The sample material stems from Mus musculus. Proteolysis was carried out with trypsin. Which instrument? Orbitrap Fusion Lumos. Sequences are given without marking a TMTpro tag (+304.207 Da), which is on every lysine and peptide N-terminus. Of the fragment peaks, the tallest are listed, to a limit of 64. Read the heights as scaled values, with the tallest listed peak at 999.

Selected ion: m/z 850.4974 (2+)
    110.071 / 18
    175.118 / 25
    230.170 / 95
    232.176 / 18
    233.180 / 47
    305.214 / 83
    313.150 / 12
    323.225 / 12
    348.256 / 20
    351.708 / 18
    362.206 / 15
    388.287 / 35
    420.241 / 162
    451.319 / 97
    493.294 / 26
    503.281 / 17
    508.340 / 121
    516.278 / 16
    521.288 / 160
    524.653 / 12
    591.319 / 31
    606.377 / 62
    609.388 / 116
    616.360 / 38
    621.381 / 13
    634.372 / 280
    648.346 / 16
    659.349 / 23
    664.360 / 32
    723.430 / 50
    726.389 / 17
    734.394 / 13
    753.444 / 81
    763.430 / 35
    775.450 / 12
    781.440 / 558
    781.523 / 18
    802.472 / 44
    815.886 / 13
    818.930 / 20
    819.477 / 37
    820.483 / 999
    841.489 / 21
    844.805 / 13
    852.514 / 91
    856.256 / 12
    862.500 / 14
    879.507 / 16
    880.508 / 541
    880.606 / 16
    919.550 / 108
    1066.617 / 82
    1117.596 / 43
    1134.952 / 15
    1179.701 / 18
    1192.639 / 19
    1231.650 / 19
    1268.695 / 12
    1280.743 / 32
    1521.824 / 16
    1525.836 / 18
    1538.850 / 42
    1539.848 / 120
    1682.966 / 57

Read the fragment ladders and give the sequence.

The precursor, m/z 850.4974 with charge state 2+, has neutral mass 1698.980 Da.

The y ladder begins at 19.018 (water plus a proton) and is read from the C-terminus:
y1 451.319: +432.301 = K(+304.21)
y2 508.340: +57.021 = G
y3 609.388: +101.048 = T
y4 723.430: +114.042 = N
y5 820.483: +97.053 = P
y6 919.550: +99.067 = V
y7 1066.617: +147.067 = F
y8 1179.701: +113.084 = L/I
y9 1280.743: +101.042 = T
Remaining mass between the last y ion and MH+: 419.24 = D with the terminal +304.21

Stepping through the b ions from the N-terminus, beginning from a proton (1.007):
b1 420.241: +419.234 = D with the terminal +304.21
b2 521.288: +101.047 = T
b3 634.372: +113.084 = L/I
b4 781.440: +147.068 = F
b5 880.508: +99.068 = V

The peptide that matches is DTIFVPNTGK, with a calculated mass of 1698.980 Da. These steps cannot tell L from I.

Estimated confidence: 99%
Labelled peaks: 305.214 tag ion, 313.150 int. PNT, 362.206 int. TIF, 420.241 b1, 451.319 y1, 493.294 a2, 503.281 b2-H2O, 508.340 y2, 521.288 b2, 606.377 a3, 609.388 y3, 616.360 b3-H2O, 634.372 b3, 723.430 y4, 753.444 a4, 763.430 b4-H2O, 781.440 b4, 802.472 y5-H2O, 820.483 y5, 841.489 parent-H2O^2+, 852.514 a5, 862.500 b5-H2O, 880.508 b5, 919.550 y6, 1066.617 y7, 1179.701 y8, 1280.743 y9